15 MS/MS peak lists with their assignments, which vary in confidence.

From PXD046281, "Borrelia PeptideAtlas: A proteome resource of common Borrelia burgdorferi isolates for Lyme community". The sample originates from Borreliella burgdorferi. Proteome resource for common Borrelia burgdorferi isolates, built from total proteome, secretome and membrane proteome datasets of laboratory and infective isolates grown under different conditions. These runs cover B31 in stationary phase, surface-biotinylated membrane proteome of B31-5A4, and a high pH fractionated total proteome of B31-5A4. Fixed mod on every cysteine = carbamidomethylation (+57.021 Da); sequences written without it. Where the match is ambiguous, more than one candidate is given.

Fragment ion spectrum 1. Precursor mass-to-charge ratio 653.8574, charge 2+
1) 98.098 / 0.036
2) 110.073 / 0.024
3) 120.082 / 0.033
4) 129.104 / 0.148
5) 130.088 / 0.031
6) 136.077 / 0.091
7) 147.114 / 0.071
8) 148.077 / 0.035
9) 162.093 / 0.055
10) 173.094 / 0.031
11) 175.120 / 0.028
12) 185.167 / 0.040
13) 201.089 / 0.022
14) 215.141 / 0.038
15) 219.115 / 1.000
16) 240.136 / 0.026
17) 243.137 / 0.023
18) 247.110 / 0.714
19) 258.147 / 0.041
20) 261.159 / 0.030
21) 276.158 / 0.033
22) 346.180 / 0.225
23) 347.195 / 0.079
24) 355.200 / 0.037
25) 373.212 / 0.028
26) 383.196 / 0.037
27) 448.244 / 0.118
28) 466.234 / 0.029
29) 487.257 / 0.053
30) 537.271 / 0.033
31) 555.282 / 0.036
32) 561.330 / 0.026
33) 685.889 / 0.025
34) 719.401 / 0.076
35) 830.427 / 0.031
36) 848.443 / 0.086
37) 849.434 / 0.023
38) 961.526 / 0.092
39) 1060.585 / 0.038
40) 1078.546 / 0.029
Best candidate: unknown

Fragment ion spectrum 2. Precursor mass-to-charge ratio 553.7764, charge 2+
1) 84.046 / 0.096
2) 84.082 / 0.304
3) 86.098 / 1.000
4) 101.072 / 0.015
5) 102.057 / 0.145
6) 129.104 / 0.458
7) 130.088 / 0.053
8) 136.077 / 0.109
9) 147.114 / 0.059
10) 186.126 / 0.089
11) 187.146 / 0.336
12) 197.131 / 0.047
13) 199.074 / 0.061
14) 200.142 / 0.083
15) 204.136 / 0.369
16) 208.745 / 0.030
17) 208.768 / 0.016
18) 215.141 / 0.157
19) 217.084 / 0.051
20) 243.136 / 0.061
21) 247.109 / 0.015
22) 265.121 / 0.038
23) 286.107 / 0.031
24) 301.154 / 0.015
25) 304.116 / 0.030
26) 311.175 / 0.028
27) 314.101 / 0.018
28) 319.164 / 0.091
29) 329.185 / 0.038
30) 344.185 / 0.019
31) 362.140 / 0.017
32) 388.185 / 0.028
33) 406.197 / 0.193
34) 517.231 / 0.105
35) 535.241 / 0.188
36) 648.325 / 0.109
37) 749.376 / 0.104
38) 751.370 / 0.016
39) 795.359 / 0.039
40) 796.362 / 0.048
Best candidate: KGN(deam)MLDKN(deam)GK
ID confidence: highly likely
Close rivals: KGNMLDKN(deam)GK selected as M+1 [less likely]
Theoretical neutral mass: 1105.5438 Da
Interpreted peaks under the best match:
mz,ion
147.114,y1
204.136,y2
319.164,y3
186.126,b2
301.154,b3
129.104,y1-18
130.088,y1-17
329.185,y6-18^2
84.082,imm(K-17)
86.098,imm(L/I)

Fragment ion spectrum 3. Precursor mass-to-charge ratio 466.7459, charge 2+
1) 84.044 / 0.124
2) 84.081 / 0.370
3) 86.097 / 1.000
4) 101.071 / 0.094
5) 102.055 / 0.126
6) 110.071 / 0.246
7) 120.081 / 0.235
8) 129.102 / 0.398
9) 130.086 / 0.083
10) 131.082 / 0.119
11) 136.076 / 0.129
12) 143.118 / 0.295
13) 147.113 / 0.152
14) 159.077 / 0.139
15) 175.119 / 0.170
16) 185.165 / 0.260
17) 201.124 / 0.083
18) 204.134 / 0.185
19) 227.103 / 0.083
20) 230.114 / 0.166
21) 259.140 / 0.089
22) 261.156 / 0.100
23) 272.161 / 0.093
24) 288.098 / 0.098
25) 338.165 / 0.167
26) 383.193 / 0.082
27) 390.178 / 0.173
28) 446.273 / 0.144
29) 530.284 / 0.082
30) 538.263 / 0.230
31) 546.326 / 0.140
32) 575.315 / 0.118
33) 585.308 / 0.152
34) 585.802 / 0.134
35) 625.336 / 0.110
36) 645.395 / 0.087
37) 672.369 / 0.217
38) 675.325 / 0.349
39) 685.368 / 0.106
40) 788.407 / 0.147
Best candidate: no reliable match

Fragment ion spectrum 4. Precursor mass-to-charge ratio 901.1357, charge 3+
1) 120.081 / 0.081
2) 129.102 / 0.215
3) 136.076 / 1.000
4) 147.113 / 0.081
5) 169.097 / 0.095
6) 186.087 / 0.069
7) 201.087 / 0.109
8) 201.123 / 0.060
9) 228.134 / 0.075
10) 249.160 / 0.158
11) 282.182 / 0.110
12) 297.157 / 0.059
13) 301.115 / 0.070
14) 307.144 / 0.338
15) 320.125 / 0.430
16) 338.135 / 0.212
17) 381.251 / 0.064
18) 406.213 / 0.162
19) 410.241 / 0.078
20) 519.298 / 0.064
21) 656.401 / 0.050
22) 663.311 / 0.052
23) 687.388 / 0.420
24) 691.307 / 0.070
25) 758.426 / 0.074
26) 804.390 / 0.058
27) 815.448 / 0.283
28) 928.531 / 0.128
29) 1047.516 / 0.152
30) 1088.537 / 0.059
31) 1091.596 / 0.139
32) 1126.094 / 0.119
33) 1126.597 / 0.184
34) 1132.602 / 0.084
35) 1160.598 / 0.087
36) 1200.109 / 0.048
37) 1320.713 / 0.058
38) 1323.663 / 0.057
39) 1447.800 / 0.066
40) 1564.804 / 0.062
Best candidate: SSYIN(deam)GQYGGLIKDIYIGAPAIVCK
ID confidence: highly likely
Close rivals: SSYINGQ(deam)YGGLIKDIYIGAPAIVCK [less likely]
Theoretical neutral mass: 2700.3833 Da
Interpreted peaks under the best match:
mz,ion
147.113,y1
307.144,y2
406.213,y3
519.298,y4
687.388,y6
758.426,y7
815.448,y8
928.531,y9
1091.596,y10
1447.800,y13
1126.094,y21^2
338.135,b3
129.102,y1-18
320.125,b3-18
169.097,internal AP
186.087,internal GQ
228.134,internal GGL
282.182,internal PAI
297.157,internal GAPA
301.115,internal N(deam)GQ
381.251,internal PAIV
136.076,imm(Y)
1126.597,y21^2 isotope

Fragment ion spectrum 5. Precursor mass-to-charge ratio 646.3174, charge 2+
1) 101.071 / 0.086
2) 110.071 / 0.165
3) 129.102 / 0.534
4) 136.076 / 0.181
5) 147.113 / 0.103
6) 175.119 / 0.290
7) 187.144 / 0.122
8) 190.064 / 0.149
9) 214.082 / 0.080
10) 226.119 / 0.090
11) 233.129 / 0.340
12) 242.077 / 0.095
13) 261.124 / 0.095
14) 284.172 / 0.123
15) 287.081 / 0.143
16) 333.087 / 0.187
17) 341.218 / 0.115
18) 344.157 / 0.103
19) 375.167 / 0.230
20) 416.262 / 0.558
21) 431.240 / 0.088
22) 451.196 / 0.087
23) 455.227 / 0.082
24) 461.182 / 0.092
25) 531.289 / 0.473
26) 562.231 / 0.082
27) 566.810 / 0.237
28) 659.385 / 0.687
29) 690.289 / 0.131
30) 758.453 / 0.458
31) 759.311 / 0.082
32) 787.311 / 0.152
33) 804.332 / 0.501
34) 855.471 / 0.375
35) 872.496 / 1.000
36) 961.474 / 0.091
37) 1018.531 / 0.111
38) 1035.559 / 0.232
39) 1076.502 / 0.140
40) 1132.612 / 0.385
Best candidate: unidentified

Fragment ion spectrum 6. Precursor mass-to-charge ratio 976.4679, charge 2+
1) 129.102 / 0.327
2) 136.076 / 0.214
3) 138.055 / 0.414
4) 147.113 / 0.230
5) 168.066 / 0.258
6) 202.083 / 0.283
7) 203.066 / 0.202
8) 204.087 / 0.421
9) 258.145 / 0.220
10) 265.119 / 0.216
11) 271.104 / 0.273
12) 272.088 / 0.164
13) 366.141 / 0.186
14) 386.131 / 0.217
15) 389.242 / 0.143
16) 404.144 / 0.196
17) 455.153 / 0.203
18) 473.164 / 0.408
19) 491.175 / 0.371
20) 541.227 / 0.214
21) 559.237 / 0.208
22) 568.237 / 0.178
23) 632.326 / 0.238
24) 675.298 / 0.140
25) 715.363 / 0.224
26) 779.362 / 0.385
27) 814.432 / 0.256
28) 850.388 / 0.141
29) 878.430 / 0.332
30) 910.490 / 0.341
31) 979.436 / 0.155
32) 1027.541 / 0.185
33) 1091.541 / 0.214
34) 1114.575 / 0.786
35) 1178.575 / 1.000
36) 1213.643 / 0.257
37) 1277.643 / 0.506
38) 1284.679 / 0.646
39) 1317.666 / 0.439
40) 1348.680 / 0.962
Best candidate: SDSNSIAVSNVVM(ox)NEIEK
ID confidence: almost certain
Theoretical neutral mass: 1950.9204 Da
Interpreted peaks:
mz,ion
147.113,y1
389.242,y3
632.326,y5
779.362,y6
878.430,y7
1091.541,y9
1178.575,y10
1277.643,y11
1348.680,y12
203.066,b2
404.144,b4
491.175,b5
675.298,b7
129.102,y1-18
258.145,y2-18
715.363,y6-64
814.432,y7-64
1027.541,y9-64
1114.575,y10-64
1213.643,y11-64
1284.679,y12-64
272.088,b3-18
386.131,b4-18
473.164,b5-18
202.083,internal SN

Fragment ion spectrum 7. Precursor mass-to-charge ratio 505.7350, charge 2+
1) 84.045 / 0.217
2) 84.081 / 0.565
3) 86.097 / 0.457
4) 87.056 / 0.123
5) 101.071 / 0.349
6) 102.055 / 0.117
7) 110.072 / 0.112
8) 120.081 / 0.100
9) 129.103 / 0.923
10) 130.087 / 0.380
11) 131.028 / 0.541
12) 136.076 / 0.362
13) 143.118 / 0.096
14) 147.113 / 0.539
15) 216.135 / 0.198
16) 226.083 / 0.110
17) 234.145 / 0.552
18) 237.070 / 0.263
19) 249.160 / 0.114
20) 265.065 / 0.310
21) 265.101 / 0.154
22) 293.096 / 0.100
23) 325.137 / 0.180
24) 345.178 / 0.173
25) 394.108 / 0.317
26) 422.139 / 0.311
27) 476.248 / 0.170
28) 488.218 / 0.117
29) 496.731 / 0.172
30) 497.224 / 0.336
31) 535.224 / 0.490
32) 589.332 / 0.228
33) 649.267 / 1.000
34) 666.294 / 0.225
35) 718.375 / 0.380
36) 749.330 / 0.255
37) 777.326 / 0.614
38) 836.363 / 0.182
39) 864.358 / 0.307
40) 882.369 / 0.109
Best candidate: no confident match

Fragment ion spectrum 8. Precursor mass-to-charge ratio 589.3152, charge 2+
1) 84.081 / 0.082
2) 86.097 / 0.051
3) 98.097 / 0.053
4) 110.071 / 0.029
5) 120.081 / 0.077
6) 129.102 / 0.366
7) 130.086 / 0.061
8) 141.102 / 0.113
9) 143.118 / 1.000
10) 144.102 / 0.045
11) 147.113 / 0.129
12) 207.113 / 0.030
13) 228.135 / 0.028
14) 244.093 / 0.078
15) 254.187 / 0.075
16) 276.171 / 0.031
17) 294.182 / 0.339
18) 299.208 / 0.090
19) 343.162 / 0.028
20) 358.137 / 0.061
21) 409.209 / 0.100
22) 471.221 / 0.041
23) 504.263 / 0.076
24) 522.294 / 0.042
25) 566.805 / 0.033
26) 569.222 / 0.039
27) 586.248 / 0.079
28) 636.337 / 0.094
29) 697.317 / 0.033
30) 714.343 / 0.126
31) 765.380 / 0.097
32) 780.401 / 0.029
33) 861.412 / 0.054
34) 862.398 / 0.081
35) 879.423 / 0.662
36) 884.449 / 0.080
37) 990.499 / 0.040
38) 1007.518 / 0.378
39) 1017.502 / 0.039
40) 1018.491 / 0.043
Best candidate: (ac)-KKENLNDFK
ID confidence: about even
Close rivals: (ac)-KEKNLNDFK [less likely]
Interpreted peaks under the best match:
mz,ion
147.113,y1
294.182,y2
409.209,y3
636.337,y5
879.423,y7
1007.518,y8
504.263,y8^2
299.208,b2
884.449,b7
129.102,y1-18
130.086,y1-17
276.171,y2-18
861.412,y7-18
862.398,y7-17
990.499,y8-17
143.118,a1
228.135,internal NL
244.093,internal EN
343.162,internal LND
471.221,internal ENLN
84.081,imm(K-17)
86.097,imm(L/I)
120.081,imm(F)

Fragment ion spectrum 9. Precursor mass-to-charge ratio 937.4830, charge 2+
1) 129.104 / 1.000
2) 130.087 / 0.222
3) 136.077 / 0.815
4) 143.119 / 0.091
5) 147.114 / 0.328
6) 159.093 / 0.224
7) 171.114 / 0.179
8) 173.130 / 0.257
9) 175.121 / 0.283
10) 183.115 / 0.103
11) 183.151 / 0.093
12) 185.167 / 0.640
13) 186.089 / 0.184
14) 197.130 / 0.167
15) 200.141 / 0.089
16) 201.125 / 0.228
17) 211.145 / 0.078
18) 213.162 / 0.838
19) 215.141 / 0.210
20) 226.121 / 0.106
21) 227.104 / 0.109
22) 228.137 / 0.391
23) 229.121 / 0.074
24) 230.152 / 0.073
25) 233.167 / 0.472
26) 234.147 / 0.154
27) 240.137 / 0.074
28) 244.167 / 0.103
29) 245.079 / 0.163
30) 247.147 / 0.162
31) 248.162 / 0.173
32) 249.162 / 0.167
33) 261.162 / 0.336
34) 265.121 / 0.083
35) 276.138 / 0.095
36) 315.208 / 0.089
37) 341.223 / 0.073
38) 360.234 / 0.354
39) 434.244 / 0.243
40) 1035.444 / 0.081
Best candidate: unknown

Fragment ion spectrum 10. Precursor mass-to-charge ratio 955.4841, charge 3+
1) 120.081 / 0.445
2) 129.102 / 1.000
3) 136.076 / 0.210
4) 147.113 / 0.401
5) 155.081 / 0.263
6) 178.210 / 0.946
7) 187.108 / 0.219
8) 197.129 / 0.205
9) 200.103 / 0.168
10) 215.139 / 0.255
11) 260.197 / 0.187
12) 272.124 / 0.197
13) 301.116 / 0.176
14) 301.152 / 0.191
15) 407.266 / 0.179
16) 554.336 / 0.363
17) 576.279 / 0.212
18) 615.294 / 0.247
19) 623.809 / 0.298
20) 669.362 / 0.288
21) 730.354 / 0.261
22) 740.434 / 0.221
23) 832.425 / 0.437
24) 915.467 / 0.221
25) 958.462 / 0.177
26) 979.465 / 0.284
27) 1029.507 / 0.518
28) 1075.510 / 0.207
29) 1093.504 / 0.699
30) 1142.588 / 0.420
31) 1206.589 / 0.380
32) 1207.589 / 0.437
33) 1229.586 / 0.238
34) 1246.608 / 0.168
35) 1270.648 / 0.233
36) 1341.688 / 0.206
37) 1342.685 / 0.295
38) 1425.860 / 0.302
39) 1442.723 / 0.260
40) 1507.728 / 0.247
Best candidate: no confident match

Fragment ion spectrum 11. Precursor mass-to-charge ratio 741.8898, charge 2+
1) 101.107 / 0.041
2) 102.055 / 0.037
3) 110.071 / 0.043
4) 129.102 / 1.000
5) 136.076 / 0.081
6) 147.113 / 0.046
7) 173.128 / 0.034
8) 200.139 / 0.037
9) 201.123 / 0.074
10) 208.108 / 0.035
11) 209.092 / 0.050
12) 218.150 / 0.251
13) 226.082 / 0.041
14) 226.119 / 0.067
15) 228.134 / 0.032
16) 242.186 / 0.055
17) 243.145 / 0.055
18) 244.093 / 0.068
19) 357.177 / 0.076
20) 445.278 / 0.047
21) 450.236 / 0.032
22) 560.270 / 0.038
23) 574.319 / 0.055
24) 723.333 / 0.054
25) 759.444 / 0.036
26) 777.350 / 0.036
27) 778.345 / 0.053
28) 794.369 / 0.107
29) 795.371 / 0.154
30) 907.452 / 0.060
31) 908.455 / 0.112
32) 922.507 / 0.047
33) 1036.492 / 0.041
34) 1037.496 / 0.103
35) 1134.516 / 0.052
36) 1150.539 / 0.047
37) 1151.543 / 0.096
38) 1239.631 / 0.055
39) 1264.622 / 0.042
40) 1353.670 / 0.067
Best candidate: no confident match

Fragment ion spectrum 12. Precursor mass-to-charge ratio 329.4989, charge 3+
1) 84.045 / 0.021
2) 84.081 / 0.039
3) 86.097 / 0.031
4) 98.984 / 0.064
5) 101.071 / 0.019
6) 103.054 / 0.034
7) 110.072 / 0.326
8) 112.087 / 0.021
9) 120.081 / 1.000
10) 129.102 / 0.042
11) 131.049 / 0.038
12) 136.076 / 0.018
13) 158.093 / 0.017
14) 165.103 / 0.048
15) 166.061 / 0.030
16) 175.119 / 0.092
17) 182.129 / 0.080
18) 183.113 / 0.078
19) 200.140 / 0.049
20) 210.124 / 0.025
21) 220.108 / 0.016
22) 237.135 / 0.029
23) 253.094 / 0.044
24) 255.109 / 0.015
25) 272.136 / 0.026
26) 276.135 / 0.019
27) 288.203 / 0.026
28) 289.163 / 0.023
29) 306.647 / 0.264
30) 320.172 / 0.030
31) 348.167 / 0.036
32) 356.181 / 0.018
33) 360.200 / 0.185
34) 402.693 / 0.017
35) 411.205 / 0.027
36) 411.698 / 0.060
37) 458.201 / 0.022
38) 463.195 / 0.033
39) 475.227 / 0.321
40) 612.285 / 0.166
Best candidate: no reliable match

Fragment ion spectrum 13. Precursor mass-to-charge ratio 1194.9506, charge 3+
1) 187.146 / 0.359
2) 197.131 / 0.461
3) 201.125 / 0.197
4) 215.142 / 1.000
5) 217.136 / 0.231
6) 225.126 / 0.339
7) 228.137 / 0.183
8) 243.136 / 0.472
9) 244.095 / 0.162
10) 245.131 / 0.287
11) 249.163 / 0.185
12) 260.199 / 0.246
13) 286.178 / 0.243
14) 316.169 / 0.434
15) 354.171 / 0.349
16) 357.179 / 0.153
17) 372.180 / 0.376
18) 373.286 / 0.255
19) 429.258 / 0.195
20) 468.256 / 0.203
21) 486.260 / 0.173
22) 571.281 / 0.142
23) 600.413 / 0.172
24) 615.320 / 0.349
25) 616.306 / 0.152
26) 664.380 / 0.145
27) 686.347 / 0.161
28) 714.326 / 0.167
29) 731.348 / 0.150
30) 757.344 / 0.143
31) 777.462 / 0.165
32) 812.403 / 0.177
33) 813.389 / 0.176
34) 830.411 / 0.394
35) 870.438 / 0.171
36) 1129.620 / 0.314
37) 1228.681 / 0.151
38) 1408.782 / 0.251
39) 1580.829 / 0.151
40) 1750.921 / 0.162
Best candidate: no reliable match

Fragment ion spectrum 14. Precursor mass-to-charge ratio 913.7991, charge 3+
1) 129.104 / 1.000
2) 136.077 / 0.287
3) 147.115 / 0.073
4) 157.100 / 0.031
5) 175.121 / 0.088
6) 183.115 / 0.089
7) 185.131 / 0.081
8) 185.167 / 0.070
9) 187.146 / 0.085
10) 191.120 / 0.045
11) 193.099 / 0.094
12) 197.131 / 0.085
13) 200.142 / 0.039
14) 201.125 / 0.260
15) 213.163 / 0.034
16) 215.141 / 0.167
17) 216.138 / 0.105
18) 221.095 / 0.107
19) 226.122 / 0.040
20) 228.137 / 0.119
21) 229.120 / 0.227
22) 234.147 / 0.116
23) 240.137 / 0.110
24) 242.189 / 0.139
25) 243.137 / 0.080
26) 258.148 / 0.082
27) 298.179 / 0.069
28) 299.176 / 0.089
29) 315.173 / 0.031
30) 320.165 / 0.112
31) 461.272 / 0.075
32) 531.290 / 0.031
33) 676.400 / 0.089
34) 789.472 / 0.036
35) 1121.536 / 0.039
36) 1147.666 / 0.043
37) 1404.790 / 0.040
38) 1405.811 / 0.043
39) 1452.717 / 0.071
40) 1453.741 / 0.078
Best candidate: unknown

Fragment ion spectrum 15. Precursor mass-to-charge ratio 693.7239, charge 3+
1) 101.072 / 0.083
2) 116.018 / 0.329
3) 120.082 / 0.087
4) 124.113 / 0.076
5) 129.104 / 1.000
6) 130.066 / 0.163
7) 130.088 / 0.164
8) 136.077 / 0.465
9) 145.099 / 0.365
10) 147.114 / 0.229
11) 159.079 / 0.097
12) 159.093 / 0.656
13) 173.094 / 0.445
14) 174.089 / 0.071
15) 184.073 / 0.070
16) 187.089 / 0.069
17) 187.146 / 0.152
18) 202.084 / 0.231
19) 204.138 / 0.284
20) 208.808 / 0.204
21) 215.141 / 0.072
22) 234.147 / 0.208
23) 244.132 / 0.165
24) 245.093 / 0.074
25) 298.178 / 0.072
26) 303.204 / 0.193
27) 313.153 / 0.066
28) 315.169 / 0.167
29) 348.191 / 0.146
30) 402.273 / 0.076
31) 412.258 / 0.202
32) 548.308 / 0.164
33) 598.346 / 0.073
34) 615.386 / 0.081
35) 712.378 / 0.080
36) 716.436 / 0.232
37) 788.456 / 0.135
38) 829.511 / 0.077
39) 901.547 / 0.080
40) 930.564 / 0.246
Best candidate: no reliable match